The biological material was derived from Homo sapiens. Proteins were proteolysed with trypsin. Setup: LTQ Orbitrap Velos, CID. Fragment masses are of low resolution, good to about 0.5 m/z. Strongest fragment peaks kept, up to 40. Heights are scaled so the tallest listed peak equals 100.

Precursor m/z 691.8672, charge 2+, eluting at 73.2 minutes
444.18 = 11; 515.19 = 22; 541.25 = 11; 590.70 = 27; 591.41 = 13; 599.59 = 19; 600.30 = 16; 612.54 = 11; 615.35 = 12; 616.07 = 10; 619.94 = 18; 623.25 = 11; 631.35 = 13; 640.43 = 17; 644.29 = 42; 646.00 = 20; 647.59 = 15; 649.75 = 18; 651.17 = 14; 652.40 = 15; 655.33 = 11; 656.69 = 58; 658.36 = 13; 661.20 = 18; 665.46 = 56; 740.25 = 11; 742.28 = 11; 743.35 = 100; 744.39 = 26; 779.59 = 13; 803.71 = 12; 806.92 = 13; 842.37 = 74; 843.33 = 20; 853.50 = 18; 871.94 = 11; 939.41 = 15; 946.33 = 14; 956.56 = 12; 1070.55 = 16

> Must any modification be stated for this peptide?
Yes. Modification list: a heavy SILAC label on K13.

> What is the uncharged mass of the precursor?
1381.720 Da, the result of (m/z minus 1.00728) times 2.

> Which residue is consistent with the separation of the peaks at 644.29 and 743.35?
For a gap of 99.06, the match is valine (V), with residue mass 99.07.

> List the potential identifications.
LAQDLVVEASDSK[Label:13C(6)15N(2)]
Reliability: 99%
Alternative assignments: none

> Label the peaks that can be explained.
y4 at 444.18, y5 at 515.19, b5 at 541.25, b6-NH3 at 623.25, b6 at 640.43, y6 at 644.29, y7 at 743.35, y7 isotope at 744.39, y8 at 842.37, y8 isotope at 843.33, b9 at 939.41, y10 at 1070.55

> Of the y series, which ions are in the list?
y4, y5, y6, y7, y8 and y10.